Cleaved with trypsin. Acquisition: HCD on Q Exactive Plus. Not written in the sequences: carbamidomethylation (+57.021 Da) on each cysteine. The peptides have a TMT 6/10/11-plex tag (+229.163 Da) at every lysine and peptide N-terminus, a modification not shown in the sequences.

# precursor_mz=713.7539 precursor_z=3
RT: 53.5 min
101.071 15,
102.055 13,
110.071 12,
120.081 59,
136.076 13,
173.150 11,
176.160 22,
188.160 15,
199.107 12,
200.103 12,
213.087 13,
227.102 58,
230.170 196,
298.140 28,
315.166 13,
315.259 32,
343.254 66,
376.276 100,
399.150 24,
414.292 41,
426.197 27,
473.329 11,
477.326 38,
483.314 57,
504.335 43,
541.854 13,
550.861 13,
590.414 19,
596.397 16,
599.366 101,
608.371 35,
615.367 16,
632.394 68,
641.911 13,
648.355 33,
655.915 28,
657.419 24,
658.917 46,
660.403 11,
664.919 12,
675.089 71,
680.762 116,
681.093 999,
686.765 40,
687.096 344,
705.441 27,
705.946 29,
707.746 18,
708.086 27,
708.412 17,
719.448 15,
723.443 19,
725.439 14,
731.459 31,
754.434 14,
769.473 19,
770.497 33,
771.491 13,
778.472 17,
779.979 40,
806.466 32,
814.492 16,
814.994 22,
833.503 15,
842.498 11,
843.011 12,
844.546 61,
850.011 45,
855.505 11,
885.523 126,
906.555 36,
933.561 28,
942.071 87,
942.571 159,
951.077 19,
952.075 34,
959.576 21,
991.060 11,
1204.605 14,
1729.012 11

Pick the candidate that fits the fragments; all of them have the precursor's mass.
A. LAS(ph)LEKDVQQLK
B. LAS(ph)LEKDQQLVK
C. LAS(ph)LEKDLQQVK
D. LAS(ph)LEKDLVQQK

Answer: D
Matches among the b and y ions: 9 for A, 9 for B, 10 for C and 13 for D.

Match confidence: confident, 99%
Fragment matches:
681.09 → precursor-98^3+
230.17 → intact tag
599.37 → b(7)-98^2+
376.28 → y(1)
632.39 → y(3)
343.25 → b(1)
844.55 → y(5)
483.31 → b(3)-98
658.92 → y(7)^2+
850.01 → y(11)-98^2+
504.34 → y(2)
414.29 → b(2)
779.98 → y(9)^2+
648.36 → b(7)^2+
315.26 → a(1)
731.46 → y(4)
705.95 → b(9)-98^2+ isotope
655.92 → b(8)-98^2+
708.09 → precursor-17^3+
705.44 → b(9)-98^2+
814.99 → y(10)-98^2+ isotope
959.58 → y(6)
769.47 → b(10)-98^2+
723.44 → y(8)^2+
707.75 → precursor-18^3+
814.49 → y(10)-98^2+
596.40 → b(4)-98
615.37 → y(3)-17
833.50 → b(11)-98^2+
101.07 → Imm-Q
754.43 → b(9)^2+
725.44 → b(5)-98
102.06 → Imm-E
541.85 → b(6)-98^2+